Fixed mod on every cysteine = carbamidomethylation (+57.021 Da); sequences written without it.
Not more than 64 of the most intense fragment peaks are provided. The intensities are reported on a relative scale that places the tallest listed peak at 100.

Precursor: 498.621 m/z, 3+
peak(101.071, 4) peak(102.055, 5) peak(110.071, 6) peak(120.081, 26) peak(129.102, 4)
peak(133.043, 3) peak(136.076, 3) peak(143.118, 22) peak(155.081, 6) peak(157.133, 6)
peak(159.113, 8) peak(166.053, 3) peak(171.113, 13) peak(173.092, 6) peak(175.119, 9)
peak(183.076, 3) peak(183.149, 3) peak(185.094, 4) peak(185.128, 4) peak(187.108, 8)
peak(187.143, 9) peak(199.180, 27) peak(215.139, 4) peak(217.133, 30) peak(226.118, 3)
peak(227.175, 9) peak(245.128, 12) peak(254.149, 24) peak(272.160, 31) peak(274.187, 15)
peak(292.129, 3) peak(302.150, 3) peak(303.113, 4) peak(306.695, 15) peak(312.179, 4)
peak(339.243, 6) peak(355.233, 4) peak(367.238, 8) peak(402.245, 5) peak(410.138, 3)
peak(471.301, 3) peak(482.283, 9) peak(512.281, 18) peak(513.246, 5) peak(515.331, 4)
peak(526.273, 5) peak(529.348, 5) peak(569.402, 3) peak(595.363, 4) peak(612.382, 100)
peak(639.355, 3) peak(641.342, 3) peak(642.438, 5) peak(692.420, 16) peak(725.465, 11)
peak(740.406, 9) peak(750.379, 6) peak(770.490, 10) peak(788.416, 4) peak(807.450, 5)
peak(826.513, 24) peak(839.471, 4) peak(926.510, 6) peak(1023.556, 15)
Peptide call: LLPFPSVTLHDVR 99%
Modifications: none; Stretches of unproven order: P3-F4, H10-D11
Ions assigned:
  110.071 H immonium
  120.081 F immonium
  175.119 y1
  199.180 a2
  227.175 b2
  274.187 y2
  512.281 y9^2
  526.273 y4
  639.355 y5
  740.406 y6
  839.471 y7
  926.510 y8
  1023.556 y9
Looks chimeric with: GITLPLGGLR, 2+, precursor 498.81. Ions: b2 171.113, b3 272.160, y4 402.245, y5 515.331, y6 612.382, y7 725.465, y8 826.513

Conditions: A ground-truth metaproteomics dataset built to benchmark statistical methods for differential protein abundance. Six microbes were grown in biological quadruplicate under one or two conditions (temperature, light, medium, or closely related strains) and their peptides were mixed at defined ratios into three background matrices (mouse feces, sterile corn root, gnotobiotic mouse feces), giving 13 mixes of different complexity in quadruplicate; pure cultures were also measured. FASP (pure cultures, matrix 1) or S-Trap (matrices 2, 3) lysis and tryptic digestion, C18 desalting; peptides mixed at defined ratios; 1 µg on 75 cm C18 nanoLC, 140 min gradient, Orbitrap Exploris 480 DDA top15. Proteolytic enzyme: trypsin. Setup: Orbitrap Exploris 480, HCD.